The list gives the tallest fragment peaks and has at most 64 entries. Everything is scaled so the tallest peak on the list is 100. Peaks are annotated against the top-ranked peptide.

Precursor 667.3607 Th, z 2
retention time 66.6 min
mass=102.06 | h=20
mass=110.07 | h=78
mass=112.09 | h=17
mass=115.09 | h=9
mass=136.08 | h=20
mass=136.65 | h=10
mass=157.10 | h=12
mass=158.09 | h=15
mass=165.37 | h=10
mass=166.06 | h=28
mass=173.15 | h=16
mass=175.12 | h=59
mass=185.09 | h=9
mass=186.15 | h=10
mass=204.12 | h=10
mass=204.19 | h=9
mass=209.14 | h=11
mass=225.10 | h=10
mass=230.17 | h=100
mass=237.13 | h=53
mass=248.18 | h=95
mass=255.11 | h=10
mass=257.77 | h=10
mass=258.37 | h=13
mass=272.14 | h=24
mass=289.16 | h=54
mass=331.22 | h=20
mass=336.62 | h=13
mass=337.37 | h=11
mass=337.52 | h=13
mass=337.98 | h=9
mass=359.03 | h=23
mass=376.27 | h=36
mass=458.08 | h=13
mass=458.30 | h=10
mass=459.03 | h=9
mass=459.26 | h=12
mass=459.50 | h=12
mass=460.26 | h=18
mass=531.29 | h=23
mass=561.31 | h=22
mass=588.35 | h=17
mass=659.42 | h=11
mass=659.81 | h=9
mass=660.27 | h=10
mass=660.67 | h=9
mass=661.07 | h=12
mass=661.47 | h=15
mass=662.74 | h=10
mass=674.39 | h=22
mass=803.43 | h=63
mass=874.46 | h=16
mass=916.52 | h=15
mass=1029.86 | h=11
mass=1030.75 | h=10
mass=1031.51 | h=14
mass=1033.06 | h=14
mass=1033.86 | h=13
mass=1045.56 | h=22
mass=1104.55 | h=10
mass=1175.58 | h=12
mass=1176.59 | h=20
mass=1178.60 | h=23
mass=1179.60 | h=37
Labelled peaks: 175.12: y1 +R | 289.16: y2 +N | 531.29: y4 +LE | 874.46: y7 +TLE | 331.22: b1 +[TMT6plex]-T | 460.26: b2 +E | 561.31: b3 +T | 674.39: b4 +L | 803.43: b5 +E | 916.52: b6 +L | 1045.56: b7 +E | 158.09: y1-NH3 | 272.14: y2-NH3 | 102.06: Imm-E | 112.09: Imm-R-NH3 | 230.17: intact tag
Best candidate: [TMT6plex]-TETLELENR, 0.99
Formula: C53[13C]4H97N14[15N]O21
Calculated mass: 1332.7088 Da
Backbone bonds with an ion: 8 of 8
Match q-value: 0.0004
Order not fixed by the main ion series: none

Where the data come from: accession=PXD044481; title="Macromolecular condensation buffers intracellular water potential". Sample origin: Mus musculus. Primary mouse lung fibroblasts were adapted for two weeks to different temperatures and medium osmolarities to study proteome and phosphoproteome adaptation to changes in water potential. Ten samples (five conditions in duplicate) were TMT-labelled, pooled and fractionated. Experimental condition: material: primary lung fibroblasts; tmt channels: control, hypoosmotic, hyperosmotic, low temperature, high temperature (duplicates) mixed in one run. Proteolysis: trypsin. Instrument used: Q Exactive. Fragmentation used: HCD.